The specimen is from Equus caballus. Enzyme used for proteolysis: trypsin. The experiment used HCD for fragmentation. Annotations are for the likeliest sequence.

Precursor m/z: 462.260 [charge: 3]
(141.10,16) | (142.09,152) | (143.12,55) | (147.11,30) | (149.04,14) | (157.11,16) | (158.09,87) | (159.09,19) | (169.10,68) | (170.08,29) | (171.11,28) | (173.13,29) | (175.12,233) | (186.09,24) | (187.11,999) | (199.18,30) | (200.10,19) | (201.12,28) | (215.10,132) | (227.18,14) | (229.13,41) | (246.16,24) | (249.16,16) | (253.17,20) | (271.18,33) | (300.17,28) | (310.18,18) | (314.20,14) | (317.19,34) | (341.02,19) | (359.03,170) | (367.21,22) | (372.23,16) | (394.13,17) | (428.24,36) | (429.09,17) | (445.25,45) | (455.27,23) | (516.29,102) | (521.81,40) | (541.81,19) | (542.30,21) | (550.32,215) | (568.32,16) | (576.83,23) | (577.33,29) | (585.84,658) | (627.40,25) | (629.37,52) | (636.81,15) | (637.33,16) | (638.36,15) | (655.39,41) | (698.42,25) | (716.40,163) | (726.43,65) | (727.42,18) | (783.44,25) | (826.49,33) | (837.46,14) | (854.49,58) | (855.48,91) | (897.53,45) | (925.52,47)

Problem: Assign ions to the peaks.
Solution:
int. VA-CO 143.12
y1-H2O 157.11
y1-NH3 158.09
int. VA 171.11
int. SL-CO 173.13
y1 175.12
int. AGG 186.09
a2 187.11
int. AQ 200.10
int. SL 201.12
b2 215.10
y2-NH3 229.13
y2 246.16
y3-NH3 300.17
y3 317.19
y8-NH3^2 428.24
y4 445.25
y5 516.29
y10^2 521.81
y11-NH3^2 541.81
y11^2 550.32
y12-H2O^2 576.83
y12-NH3^2 577.33
y12^2 585.84
y6 629.37
y7 716.40
y8-H2O 854.49
y8-NH3 855.48

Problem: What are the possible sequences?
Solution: DVAGGLRSLAQAAR
P(correct): 0.99

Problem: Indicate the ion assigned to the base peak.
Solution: For m/z 187.11, the assignment is a2: the first 2 residues (DV), charge 1+, minus CO.

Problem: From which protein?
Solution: Talin 1 (TLN1, A0A9L0T6A2), residues 1123 to 1136.

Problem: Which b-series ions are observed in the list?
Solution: b2.